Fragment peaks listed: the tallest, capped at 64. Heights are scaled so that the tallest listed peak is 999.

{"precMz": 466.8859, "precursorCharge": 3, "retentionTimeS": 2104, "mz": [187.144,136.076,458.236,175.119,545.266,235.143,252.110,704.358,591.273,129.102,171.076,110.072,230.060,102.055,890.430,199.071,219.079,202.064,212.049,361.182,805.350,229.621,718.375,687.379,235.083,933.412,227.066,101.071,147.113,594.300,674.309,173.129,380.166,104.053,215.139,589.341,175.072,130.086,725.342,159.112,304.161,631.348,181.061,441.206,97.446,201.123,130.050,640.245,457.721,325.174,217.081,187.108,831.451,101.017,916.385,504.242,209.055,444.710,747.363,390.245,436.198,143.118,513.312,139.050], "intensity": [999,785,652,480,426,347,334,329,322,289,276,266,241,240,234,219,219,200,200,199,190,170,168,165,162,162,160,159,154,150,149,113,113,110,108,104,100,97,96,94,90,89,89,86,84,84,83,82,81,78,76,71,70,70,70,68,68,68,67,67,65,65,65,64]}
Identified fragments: y_1 +R = 175.119, y_2 +E = 304.161, y_3 +G = 361.182, y_4 +P = 458.236, y_4^2 = 229.621, y_5 +S = 545.266, y_6 +E = 674.309, y_7 +M = 805.350, y_8 +Q = 933.412, b_2 +TI = 215.139, b_5 +NHQ = 594.300, b_6 +M = 725.342, y_4-17 = 441.206, y_8-17 = 916.385, a_2 = 187.144, internal NHQ = 380.166, imm. Q = 101.071, imm. E = 102.055, imm. M = 104.053, imm. H = 110.072
Ranked matches:
1. TINHQMESPGER | 99%
Modified residues: none | Backbone bonds with an ion: 9 of 11 | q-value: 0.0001 | Protein: LIM and calponin homology domains-containing protein 1 (Limch1, Q3UH68) | Precursor neutral mass: 1397.636 Da

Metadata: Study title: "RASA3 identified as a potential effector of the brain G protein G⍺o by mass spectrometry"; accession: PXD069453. The sample originates from Mus musculus. Sample conditions: material: whole brain lysate immunoprecipitate; treatment: anti-Gαo IP, GTPγS; dose: 100 µM nucleotide; extract: gel plug in-gel tryptic digest. Enzyme: trypsin. Mass spectrometer Q Exactive Plus, fragmentation HCD.